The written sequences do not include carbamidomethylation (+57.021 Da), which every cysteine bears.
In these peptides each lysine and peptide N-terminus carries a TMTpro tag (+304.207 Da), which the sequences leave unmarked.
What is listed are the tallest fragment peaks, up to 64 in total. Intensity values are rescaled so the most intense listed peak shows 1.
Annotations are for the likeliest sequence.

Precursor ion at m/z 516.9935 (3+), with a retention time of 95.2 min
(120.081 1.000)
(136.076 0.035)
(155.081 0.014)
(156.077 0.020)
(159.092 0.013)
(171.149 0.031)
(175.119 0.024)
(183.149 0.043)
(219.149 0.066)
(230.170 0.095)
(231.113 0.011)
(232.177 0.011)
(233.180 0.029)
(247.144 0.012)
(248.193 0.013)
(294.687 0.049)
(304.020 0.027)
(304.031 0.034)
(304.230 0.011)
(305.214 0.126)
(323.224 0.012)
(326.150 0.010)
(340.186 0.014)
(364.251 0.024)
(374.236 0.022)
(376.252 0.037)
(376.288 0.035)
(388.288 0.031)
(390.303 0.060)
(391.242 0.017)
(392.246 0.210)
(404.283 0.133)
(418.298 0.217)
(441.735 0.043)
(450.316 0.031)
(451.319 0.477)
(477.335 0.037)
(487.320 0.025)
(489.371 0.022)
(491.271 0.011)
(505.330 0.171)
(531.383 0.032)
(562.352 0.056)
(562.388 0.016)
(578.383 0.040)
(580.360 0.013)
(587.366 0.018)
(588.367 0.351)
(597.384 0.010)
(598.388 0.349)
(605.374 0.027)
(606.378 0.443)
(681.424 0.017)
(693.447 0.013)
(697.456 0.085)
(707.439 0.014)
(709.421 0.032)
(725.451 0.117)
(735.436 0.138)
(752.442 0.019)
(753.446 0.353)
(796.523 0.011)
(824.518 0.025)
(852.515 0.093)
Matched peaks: 451.319: y1; 598.388: y2; 697.456: y3; 796.523: y4; 392.246: b1; 505.330: b2; 606.378: b3; 753.446: b4; 852.515: b5; 487.320: b2-H2O; 588.367: b3-H2O; 735.436: b4-H2O; 364.251: a1; 477.335: a2; 578.383: a3; 725.451: a4; 824.518: a5; 219.149: int FV-CO; 247.144: int FV; 120.081: imm. F; 305.214: whole tag
Top candidate: SITFVVFK
Confidence in the match: 99%
Chemical formula: C63[13C]14H123N11[15N]4O17; Matched intensity: 74%; Species: Rattus norvegicus; Neutral mass: 1547.959 Da

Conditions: Derived from Rattus norvegicus. The protease used was trypsin. Instrument: Q Exactive HF; fragmentation: HCD.